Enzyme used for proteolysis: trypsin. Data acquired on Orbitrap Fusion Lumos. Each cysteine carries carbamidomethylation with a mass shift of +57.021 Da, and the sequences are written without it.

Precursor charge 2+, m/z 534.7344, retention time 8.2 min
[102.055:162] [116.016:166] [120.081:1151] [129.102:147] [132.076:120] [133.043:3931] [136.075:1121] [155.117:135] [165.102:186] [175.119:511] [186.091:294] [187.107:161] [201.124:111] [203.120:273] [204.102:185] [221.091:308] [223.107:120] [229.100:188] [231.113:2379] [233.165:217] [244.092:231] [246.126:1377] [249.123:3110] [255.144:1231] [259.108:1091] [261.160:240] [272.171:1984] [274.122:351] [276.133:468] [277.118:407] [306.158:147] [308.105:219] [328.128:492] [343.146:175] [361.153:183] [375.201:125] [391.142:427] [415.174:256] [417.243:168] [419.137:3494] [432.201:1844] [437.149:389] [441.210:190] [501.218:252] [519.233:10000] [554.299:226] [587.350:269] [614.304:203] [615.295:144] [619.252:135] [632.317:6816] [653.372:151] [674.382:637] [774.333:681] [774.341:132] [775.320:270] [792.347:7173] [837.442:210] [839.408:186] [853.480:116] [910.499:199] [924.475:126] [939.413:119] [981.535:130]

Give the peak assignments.
y1 +R = 175.119; y2 +P = 272.171; y3 +C = 432.201; y4 +S = 519.233; y5 +L = 632.317; y6 +C = 792.347; y7 +F = 939.413; b2 +EF = 277.118; b3 +C = 437.149; y2-NH3 = 255.144; y3-NH3 = 415.174; y4-H2O = 501.218; y5-H2O = 614.304; y5-NH3 = 615.295; y6-H2O = 774.341; y6-NH3 = 775.320; b2-H2O = 259.108; b3-H2O = 419.137; b5-H2O = 619.252; a1 = 102.055; a2 = 249.123; internal LS = 201.124; internal CL-CO = 246.126; internal CL = 274.122; internal FC = 308.105; internal CLS-H2O = 343.146; internal CLS = 361.153; imm(F) = 120.081; imm(C(cam)) = 133.043

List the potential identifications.
EFCLSCPR (confidence 99%)

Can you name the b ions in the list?
b2 and b3.

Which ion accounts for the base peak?
The identity of the m/z 519.233 peak is y4: the last 4 residues (SCPR), charge 1+.